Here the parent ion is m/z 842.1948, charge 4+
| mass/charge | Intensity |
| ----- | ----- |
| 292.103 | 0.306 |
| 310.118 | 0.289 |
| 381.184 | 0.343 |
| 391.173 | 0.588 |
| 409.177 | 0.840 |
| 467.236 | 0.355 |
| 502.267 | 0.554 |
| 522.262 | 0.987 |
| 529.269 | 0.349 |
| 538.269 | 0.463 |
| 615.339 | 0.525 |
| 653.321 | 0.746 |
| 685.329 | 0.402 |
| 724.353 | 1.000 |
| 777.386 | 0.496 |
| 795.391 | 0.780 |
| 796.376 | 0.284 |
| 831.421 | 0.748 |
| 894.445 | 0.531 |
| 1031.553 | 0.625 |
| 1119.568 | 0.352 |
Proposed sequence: (fo)-HGSVIMAAVGEAIGKIDDLTGALSSLSELHAFK, probability 40%
Precursor neutral mass: 3364.750 Da
Fragment matches:
mz,ion
724.353,b7
522.262,b5
409.177,b4
795.391,b8
831.421,y7
653.321,b6
1031.553,y9
391.173,b4-H2O
502.267,y4
894.445,b9
615.339,y5
777.386,b8-H2O
467.236,b10-H2O^2
381.184,a4
292.103,b3-H2O
310.118,b3

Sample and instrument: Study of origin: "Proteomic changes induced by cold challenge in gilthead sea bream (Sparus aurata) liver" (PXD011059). Organism: Sparus aurata. Sample details: material: liver (pool of three fish); time: t1 (end of 4-week cooling to 11 °C); medium: experimental feed formulation; setting: recirculating aquaculture system tanks; extract: urea/thiourea/CHAPS protein extract, filter-aided tryptic digest. The protease used was trypsin. MS used: Q-Tof Ultima.